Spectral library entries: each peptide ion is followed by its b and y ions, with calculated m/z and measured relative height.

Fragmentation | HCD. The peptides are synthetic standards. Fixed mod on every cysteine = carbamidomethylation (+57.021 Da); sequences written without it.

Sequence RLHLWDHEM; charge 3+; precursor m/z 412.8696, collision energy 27
{150.058, 48} <y1>
{204.129, 28} <b3^2>
{270.192, 22} <b2>
{407.251, 100} <b3>
{411.224, 17} <b6^2>
{415.679, 8} <y6^2>
{416.160, 16} <y3>
{479.754, 53} <b7^2>
{520.335, 15} <b4>
{531.187, 24} <y4>
{544.275, 21} <b8^2>
{706.415, 9} <b5>
{717.266, 46} <y5>
{821.442, 61} <b6>
{830.350, 13} <y6>

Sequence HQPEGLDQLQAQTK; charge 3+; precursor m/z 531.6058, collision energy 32
{147.113, 16} <y1>
{182.092, 2} <b3^2>
{246.614, 6} <b4^2>
{248.160, 33} <y2>
{266.125, 90} <b2>
{275.124, 8} <b5^2>
{288.161, 4} <y5^2>
{331.666, 10} <b6^2>
{344.703, 7} <y6^2>
{376.219, 16} <y3>
{389.180, 11} <b7^2>
{408.732, 2} <y7^2>
{447.256, 79} <y4>
{453.209, 4} <b8^2>
{492.220, 28} <b4>
{509.751, 3} <b9^2>
{549.242, 100} <b5>
{551.299, 6} <y10^2>
{575.315, 94} <y5>
{662.326, 73} <b6>
{673.328, 2} <b12^2>
{688.399, 66} <y6>
{777.353, 34} <b7>
{816.457, 14} <y7>
{905.411, 62} <b8>
{931.484, 18} <y8>
{1018.495, 7} <b9>

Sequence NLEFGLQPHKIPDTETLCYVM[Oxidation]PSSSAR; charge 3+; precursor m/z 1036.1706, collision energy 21
{175.119, 1} <y1>
{228.134, 1} <b2>
{333.188, 1} <y3>
{357.177, 1} <b3>
{376.174, 1} <y7^2>
{504.245, 1} <b4>
{507.240, 1} <y9^2>
{507.252, 1} <y5>
{561.267, 1} <b5>
{582.812, 1} <b10^2>
{587.255, 1} <y10^2>
{604.305, 3} <y6>
{639.354, 1} <b11^2>
{643.797, 1} <y11^2>
{674.351, 1} <b6>
{687.880, 1} <b12^2>
{745.394, 1} <b13^2>
{751.340, 1} <y7>
{795.917, 1} <b14^2>
{802.409, 1} <b7>
{850.409, 1} <y8>
{860.439, 1} <b15^2>
{910.963, 1} <b16^2>
{915.406, 1} <y16^2>
{967.505, 1} <b17^2>
{971.948, 1} <y17^2>
{1013.472, 1} <y9>
{1036.521, 100} <b9>
{1047.520, 1} <b18^2>
{1129.052, 1} <b19^2>
{1153.051, 1} <y20^2>
{1164.616, 1} <b10>
{1173.503, 1} <y10>
{1178.586, 1} <b20^2>
{1252.103, 1} <b21^2>
{1277.700, 1} <b11>
{1286.587, 1} <y11>
{1302.133, 1} <y23^2>
{1344.146, 1} <b23^2>
{1375.667, 1} <y24^2>
{1387.634, 1} <y12>
{1387.662, 1} <b24^2>
{1489.780, 1} <b13>
{1516.677, 1} <y13>
{1617.725, 1} <y14>
{1829.804, 1} <y16>

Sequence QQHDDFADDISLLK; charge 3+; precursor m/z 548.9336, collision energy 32
{147.113, 26} <y1>
{187.144, 1} <y3^2>
{255.109, 1} <b4^2>
{257.124, 2} <b2>
{260.197, 34} <y2>
{287.202, 2} <y5^2>
{312.622, 22} <b5^2>
{373.281, 16} <y3>
{386.156, 11} <b6^2>
{394.183, 5} <b3>
{421.675, 3} <b7^2>
{460.313, 74} <y4>
{479.188, 3} <b8^2>
{509.210, 3} <b4>
{536.702, 6} <b9^2>
{573.397, 45} <y5>
{624.237, 31} <b5>
{688.424, 44} <y6>
{694.838, 2} <y12^2>
{771.306, 32} <b6>
{803.451, 100} <y7>
{842.343, 6} <b7>
{874.488, 35} <y8>
{957.370, 2} <b8>
{1021.556, 4} <y9>
{1072.397, 5} <b9>
{1272.513, 1} <b11>

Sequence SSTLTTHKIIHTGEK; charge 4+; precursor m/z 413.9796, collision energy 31
{147.113, 33} <y1>
{167.092, 2} <y3^2>
{175.071, 43} <b2>
{217.616, 2} <y4^2>
{276.119, 1} <b3>
{276.155, 5} <y2>
{286.145, 13} <y5^2>
{333.177, 24} <y3>
{342.687, 4} <y6^2>
{354.873, 7} <y9^3>
{388.556, 6} <y10^3>
{399.229, 7} <y7^2>
{407.231, 4} <b11^3>
{422.238, 24} <y11^3>
{434.225, 58} <y4>
{459.933, 28} <y12^3>
{463.277, 16} <y8^2>
{485.272, 4} <b9^2>
{493.616, 12} <y13^3>
{522.626, 3} <y14^3>
{531.806, 66} <y9^2>
{571.283, 46} <y5>
{582.330, 41} <y10^2>
{632.854, 100} <y11^2>
{684.367, 31} <y6>
{689.396, 40} <y12^2>
{739.920, 4} <y13^2>
{797.452, 34} <y7>
{925.547, 26} <y8>
{1062.605, 5} <y9>

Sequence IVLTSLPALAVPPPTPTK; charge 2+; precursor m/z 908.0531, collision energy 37
{147.113, 1} <y1>
{213.160, 23} <b2>
{248.160, 1} <y2>
{326.244, 6} <b3>
{345.213, 12} <y3>
{427.292, 2} <b4>
{446.261, 2} <y4>
{454.266, 1} <y9^2>
{514.324, 4} <b5>
{543.314, 9} <y5>
{627.408, 1} <b6>
{640.366, 38} <y6>
{737.419, 100} <y7>
{836.488, 5} <y8>
{907.525, 2} <y9>
{1020.609, 1} <y10>
{1091.646, 1} <y11>
{1188.699, 10} <y12>
{1301.783, 1} <y13>
{1388.815, 1} <y14>

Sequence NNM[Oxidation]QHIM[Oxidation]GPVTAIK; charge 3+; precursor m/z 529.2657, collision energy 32
{147.113, 73} <y1>
{216.644, 2} <y4^2>
{229.093, 28} <b2>
{260.197, 33} <y2>
{314.705, 31} <y6^2>
{321.127, 4} <b5^2>
{331.234, 20} <y3>
{343.216, 11} <y7^2>
{376.129, 10} <b3>
{416.733, 12} <y8^2>
{432.282, 51} <y4>
{451.186, 2} <b7^2>
{473.276, 21} <y9^2>
{479.697, 3} <b8^2>
{528.224, 3} <b9^2>
{531.350, 20} <y5>
{541.805, 63} <y10^2>
{577.758, 6} <b10^2>
{605.834, 34} <y11^2>
{628.282, 5} <b11^2>
{628.403, 41} <y6>
{641.246, 9} <b5>
{663.800, 3} <b12^2>
{679.352, 71} <y12^2>
{685.424, 100} <y7>
{736.373, 34} <y13^2>
{754.330, 3} <b6>
{832.460, 46} <y8>
{901.365, 2} <b7>
{945.544, 19} <y9>
{958.387, 2} <b8>
{1082.603, 7} <y10>
{1326.593, 2} <b12>